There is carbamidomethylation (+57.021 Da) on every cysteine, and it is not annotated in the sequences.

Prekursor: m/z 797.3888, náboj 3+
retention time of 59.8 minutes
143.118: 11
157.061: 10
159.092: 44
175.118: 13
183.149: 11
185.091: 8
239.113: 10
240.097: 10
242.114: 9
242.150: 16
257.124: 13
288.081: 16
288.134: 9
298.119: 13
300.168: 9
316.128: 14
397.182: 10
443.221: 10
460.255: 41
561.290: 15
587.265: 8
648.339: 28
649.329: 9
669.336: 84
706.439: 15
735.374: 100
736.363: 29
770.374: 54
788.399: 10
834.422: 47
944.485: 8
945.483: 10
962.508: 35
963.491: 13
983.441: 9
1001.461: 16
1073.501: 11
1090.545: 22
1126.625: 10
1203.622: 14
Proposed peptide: EWVEDTQLWIQQVSSTPSTR
Probability: 0.99
Modifications: none
Formula: C105H160N28O36
Calculated monoisotopic mass: 2389.1550 Da
Mass error: -4.4 ppm
Share of listed intensity explained: 61%
From protein: Axonemal dynein light intermediate polypeptide 1 (DNALI1, O14645)
Residues: 77-96
Organism: Homo sapiens
Observed mass: 2389.145 Da
Marked peaks:
y7 735.374
y8 834.422
imm. W 159.092
y4 460.255
y9 962.508
y6 648.339
y10 1090.545
b8 1001.461
internal QL 242.150
y5 561.290
y11 1203.622
b2 316.128
b2-H2O 298.119
y1 175.118
internal QQ 257.124
y10-NH3 1073.501
y4-NH3 443.221
b3-H2O 397.182
a2 288.134
b8-H2O 983.441
internal LW 300.168
internal PS 185.091
y9-H2O 944.485

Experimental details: Taxonomy: Homo sapiens. Recorded for this sample: material: spermatozoa; clinical group: healthy normozoospermic fertile. Protease used: trypsin. The instrument in this experiment was Q Exactive HF.